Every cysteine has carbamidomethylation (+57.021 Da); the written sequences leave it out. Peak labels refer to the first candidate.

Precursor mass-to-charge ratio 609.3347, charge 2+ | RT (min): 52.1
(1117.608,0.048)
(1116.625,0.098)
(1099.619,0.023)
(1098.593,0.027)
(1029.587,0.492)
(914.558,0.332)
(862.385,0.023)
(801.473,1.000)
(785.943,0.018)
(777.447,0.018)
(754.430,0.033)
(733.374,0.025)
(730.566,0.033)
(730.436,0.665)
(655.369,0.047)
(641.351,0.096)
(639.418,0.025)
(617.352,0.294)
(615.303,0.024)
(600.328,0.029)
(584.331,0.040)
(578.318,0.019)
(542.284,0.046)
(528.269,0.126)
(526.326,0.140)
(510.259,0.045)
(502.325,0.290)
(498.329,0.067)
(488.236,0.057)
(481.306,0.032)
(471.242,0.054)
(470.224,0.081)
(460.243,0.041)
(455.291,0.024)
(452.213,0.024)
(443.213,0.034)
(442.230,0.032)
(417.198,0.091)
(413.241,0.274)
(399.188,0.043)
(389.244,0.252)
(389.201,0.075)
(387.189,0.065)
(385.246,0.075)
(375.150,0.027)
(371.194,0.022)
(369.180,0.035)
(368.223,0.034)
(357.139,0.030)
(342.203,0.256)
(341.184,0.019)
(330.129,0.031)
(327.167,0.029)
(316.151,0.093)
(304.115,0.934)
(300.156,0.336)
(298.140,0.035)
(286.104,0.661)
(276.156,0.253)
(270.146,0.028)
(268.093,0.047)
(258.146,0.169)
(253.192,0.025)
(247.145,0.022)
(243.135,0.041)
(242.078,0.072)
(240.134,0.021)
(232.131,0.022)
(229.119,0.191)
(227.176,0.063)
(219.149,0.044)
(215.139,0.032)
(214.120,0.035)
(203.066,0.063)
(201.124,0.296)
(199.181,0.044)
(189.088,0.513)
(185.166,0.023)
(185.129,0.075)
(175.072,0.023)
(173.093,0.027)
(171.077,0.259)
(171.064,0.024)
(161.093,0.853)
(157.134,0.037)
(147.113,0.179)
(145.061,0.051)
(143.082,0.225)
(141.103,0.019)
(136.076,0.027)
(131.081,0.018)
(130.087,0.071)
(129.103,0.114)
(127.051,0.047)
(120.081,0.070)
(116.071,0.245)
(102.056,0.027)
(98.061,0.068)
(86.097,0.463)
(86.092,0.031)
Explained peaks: L/I immonium 86.097 | E immonium 102.056 | y1-H2O 129.103 | y1-NH3 130.087 | y1 147.113 | internal LA-CO 157.134 | a2 161.093 | b2-H2O 171.077 | internal SD-CO 175.072 | internal LA 185.129 | b2 189.088 | internal LL-CO 199.181 | internal DL-CO 201.124 | internal SD 203.066 | internal LE-CO 215.139 | internal LL 227.176 | internal DL 229.119 | internal LE 243.135 | y2-H2O 258.146 | y2 276.156 | b3-H2O 286.104 | internal SDL-H2O 298.140 | internal DLA 300.156 | b3 304.115 | internal SDL 316.151 | internal LDL 342.203 | internal SDLA 387.189 | a4 389.201 | y3 389.244 | b4-H2O 399.188 | internal DLAL 413.241 | b4 417.198 | internal LDLL 455.291 | a5 460.243 | b5-H2O 470.224 | b5 488.236 | y4 502.325 | parent-H2O^2 600.328 | y5 617.352 | y6 730.436 | y7 801.473 | y8 914.558 | y9 1029.587 | y10 1116.625
Hits:
#1 TSDLALDLLEK (confidence 99%)
Precursor mass error: -0.2 ppm
Cleavages seen: 10 of 10
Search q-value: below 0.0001
Order not fixed by the main ion series: none

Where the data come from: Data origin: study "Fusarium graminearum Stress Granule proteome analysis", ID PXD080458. Sample organism: Fusarium graminearum. Sample conditions: extract: stress granule-enriched fraction. The digestion used trypsin. For these measurements the instrument was Q Exactive.